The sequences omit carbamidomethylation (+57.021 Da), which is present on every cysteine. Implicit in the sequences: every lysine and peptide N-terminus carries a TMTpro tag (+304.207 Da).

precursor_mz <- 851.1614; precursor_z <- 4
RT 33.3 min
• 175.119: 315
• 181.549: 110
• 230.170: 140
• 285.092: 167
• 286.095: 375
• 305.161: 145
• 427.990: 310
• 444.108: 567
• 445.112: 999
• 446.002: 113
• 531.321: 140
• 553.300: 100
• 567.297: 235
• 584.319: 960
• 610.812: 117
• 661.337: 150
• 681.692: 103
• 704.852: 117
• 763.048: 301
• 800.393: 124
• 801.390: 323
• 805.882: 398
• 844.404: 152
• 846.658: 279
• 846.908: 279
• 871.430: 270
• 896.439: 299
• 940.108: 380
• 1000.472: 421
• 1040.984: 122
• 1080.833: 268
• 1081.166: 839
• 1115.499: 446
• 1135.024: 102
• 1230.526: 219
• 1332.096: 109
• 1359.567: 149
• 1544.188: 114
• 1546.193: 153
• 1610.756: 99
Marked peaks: [(175.119, "y1"), (305.161, "y2-NH3"), (531.321, "b2-NH3"), (567.297, "b8++"), (584.319, "y4"), (610.812, "b9++"), (661.337, "b10++"), (681.692, "b14+++"), (704.852, "b11++"), (763.048, "b16+++"), (800.393, "y6"), (801.390, "b17+++"), (805.882, "b13++"), (844.404, "b18+++"), (846.658, "parent-H2O++++"), (846.908, "parent-NH3++++"), (871.430, "y7"), (896.439, "y12++"), (940.108, "b21+++"), (1000.472, "y8"), (1040.984, "y15++"), (1115.499, "y9"), (1135.024, "y17++"), (1230.526, "y10"), (1359.567, "y11"), (1610.756, "b13")]
Top hit: RSPQGSSESTSSDKEDDEATDYVFR
P(correct): 99%
Molecular formula: C129[13C]14H223N35[15N]4O56
Error: +0.4 ppm
Share of listed intensity explained: 60%
Organism: Mus musculus
Measured neutral mass: 3400.616 Da

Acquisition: Derived from Mus musculus. The study compares seven quantitative proteomics strategies (label-free DDA, BoxCar, DIA, and several TMTpro methods including MS2, SPS-MS3, real-time search and complementary ion quantification) on cerebellum from wild type and Fmr1 knockout mice, a model of Fragile X Syndrome. Four biological replicates per genotype, each pooled from three mice, were prepared. In TMT runs all samples of both genotypes are multiplexed in one run. The proteins were cleaved with trypsin. Instrument and fragmentation method: Orbitrap Eclipse, HCD.